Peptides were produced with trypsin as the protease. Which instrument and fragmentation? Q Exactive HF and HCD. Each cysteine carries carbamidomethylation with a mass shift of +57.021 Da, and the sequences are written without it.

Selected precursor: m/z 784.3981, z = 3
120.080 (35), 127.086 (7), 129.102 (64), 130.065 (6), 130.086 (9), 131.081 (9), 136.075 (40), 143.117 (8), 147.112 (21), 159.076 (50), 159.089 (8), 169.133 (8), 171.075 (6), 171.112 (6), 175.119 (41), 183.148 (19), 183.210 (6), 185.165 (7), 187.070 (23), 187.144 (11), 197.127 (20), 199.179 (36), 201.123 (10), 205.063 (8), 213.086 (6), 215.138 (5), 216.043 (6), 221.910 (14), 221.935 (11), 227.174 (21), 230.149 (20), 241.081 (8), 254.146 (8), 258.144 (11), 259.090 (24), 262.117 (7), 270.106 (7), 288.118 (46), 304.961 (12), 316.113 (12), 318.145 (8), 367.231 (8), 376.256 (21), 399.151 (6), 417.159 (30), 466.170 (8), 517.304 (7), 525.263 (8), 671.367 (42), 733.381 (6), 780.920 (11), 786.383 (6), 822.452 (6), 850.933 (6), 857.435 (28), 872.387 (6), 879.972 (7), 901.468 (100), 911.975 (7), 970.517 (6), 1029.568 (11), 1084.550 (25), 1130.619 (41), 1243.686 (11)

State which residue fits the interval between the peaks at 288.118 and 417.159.
A gap of 129.041 fits glutamate (E), residue mass 129.043.

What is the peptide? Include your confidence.
TGEEINFGM[+15.9949]LITKPASEGATLR
How sure: 0.99

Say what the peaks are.
120.080 imm. F
131.081 a2
159.076 b2
175.119 y1
270.106 b3-H2O
288.118 b3
316.113 int(GEE)
318.145 int(GM[+15.9949]L)
399.151 b4-H2O
417.159 b4
466.170 int(NFGM[+15.9949])
517.304 y5
733.381 y7
780.920 y15++
901.468 y9
1029.568 y10
1130.619 y11
1243.686 y12